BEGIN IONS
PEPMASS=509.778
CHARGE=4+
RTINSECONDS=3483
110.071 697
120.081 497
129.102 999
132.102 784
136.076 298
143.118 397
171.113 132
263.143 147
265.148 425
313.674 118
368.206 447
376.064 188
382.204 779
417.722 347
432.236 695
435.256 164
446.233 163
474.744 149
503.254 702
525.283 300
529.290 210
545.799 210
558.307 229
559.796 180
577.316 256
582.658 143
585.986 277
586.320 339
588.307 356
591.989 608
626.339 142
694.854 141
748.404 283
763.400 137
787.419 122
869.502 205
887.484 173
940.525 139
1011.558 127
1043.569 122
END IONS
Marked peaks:
132.102 y1
382.204 b7^2
503.254 b11^2
110.071 imm H
432.236 b4
591.989 b18^3
120.081 imm F
265.148 b5^2
143.118 internal GI-CO
588.307 b13^2
417.722 b8^2
525.283 b16^3
748.404 y6
558.307 b17^3
529.290 b5
559.796 b12^2
887.484 b18^2
446.233 b9^2
474.744 b10^2
263.143 y2
626.339 b6
763.400 b7
171.113 internal GI
787.419 b16^2
313.674 b6^2
Interpretation: RFGAPPHAGGGIGLERVTML, 0.99
PTMs: none
Formula: C90H146N28O24S
Calculated monoisotopic mass: 2035.0785 Da
Bonds covered: 15 of 19
Residues the ladder does not order: R1-A4, E15-R16

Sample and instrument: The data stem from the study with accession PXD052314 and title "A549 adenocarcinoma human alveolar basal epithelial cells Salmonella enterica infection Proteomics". Organisms in this study: Escherichia coli and Homo sapiens. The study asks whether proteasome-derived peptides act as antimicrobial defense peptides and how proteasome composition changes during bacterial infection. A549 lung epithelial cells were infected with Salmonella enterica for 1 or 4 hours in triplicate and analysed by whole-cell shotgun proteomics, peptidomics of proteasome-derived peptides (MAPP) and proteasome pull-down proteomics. Sample details: strain: A549; material: cells. Undigested sample; no protease applied. Recorded with HCD fragmentation (instrument: Orbitrap Exploris 480).